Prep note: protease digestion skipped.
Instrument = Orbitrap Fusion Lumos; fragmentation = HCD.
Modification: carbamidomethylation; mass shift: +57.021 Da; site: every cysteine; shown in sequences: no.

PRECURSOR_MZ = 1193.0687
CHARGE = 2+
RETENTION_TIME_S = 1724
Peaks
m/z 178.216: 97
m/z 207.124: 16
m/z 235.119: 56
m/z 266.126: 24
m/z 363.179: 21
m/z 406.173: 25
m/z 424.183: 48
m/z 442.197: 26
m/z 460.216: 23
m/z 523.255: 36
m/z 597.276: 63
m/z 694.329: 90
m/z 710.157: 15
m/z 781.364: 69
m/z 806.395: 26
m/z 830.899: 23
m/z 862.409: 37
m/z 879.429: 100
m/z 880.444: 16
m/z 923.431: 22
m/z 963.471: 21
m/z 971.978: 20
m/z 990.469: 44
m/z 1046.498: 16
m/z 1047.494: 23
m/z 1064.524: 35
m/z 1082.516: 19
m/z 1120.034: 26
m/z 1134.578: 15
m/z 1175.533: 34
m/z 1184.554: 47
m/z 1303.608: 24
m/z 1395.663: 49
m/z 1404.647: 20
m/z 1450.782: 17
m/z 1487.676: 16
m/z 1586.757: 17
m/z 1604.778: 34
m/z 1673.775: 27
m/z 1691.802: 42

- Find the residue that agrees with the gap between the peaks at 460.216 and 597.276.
  The gap equals 137.060 and corresponds to histidine (H), which has a residue mass of 137.059.

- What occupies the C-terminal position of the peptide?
  Glutamine, i.e. Q.

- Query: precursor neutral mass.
  Subtract 1.00728 from the m/z and multiply the result by 2: 2384.123 Da.

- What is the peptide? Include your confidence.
  [Gln->pyro-Glu]-QQTTVSPHQGQQTTVSPHQGQQ
Confidence: 0.99

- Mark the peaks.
  207.124 internal PH-CO | 235.119 internal PH | 266.126 internal HQ | 363.179 internal PHQ | 424.183 b4-H2O | 442.197 b4 | 460.216 y4 | 523.255 b5-H2O | 597.276 y5 | 694.329 y6 | 781.364 y7 | 830.899 y15++ | 862.409 b8 | 879.429 y16++ | 880.444 y8 | 963.471 b18++ | 990.469 b9 | 1047.494 b10 | 1064.524 y10-H2O | 1082.516 y10 | 1120.034 b21++ | 1175.533 b11 | 1184.554 p-NH3++ | 1303.608 b12 | 1395.663 y13 | 1404.647 b13 | 1487.676 b14-H2O | 1586.757 b15-H2O | 1604.778 b15 | 1673.775 b16-H2O | 1691.802 b16

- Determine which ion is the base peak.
  m/z 879.429: y16++, the last 16 residues (PHQGQQTTVSPHQGQQ), charge 2+.

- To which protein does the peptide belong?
  D hordein (A0A8I6WKF6, Hordeum vulgare), residues 535 to 556 (shared; other genes: 2).

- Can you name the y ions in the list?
  y4, y5, y6, y7, y8, y10, y13, y15 and y16.

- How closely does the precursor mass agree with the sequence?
  The expected m/z is 1193.0625, making the error +5.2 ppm.